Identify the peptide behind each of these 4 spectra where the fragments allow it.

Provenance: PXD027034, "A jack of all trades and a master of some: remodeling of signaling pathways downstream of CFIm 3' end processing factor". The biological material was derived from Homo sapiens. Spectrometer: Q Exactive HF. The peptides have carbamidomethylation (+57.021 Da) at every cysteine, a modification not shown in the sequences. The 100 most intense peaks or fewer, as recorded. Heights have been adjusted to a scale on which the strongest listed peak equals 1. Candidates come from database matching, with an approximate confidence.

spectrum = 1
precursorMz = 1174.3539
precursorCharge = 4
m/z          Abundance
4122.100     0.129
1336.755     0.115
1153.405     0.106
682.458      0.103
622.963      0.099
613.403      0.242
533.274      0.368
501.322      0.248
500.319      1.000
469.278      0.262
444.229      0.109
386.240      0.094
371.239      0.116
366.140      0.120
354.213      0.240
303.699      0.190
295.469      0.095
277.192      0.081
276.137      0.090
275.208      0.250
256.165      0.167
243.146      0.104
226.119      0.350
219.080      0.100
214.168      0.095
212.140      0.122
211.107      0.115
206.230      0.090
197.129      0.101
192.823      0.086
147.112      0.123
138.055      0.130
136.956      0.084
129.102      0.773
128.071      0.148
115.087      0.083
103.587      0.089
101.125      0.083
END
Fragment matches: no assignments
Leading candidate: unassigned

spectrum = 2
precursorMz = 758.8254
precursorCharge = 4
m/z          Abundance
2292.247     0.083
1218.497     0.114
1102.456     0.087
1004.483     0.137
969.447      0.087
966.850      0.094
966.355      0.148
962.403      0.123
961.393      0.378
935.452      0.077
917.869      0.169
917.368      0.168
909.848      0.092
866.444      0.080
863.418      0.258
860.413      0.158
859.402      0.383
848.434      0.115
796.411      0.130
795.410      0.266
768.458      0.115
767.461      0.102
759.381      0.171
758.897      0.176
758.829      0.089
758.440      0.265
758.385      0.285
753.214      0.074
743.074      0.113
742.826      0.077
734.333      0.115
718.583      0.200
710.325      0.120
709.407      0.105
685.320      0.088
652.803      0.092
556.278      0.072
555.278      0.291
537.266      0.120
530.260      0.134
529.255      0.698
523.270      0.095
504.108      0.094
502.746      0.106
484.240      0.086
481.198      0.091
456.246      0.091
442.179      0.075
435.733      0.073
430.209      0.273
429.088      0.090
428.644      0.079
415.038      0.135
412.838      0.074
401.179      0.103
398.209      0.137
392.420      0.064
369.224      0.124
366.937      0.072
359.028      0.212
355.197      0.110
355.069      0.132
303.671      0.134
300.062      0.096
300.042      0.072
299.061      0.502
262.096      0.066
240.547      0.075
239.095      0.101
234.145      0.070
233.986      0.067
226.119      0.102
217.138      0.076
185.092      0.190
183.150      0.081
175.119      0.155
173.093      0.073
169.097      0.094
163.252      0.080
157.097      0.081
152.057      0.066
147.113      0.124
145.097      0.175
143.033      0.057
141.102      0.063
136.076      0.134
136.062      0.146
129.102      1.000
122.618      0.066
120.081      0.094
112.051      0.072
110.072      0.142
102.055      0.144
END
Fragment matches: no assignments
Leading candidate: no reliable match

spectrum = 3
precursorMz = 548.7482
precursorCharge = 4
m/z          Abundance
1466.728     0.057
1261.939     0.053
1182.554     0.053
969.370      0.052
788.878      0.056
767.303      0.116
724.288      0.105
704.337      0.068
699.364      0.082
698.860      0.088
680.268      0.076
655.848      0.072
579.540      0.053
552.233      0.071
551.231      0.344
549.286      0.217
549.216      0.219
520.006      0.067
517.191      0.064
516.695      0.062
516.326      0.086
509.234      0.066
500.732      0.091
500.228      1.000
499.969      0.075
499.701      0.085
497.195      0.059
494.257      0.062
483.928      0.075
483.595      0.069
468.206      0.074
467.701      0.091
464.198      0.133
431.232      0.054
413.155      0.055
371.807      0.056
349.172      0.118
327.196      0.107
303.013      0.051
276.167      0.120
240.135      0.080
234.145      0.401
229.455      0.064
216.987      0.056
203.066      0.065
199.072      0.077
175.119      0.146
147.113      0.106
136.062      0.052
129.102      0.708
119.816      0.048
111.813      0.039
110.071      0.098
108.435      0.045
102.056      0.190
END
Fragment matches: no assignments
Leading candidate: not identified

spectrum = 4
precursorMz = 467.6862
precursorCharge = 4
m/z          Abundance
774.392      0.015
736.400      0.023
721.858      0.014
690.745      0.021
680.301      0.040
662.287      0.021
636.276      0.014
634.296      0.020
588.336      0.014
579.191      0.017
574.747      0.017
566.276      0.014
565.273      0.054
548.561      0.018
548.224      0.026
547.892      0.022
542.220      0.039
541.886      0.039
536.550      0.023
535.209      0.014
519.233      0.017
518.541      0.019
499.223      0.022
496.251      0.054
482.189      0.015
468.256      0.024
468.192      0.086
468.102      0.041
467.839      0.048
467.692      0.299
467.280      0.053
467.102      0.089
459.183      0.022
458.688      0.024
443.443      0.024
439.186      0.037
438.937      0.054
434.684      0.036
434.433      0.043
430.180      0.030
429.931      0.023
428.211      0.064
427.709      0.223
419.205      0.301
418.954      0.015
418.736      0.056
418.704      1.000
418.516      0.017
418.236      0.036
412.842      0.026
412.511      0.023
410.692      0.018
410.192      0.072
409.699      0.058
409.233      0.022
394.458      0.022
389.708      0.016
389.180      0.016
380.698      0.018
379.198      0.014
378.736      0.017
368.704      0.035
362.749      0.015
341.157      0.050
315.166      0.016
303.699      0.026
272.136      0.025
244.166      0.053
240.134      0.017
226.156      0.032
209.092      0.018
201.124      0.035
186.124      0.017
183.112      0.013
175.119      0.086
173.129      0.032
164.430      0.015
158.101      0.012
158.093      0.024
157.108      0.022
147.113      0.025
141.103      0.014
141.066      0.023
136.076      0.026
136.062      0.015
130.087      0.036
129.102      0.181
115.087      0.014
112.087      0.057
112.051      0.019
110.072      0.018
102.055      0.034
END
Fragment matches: no assignments
Leading candidate: not identified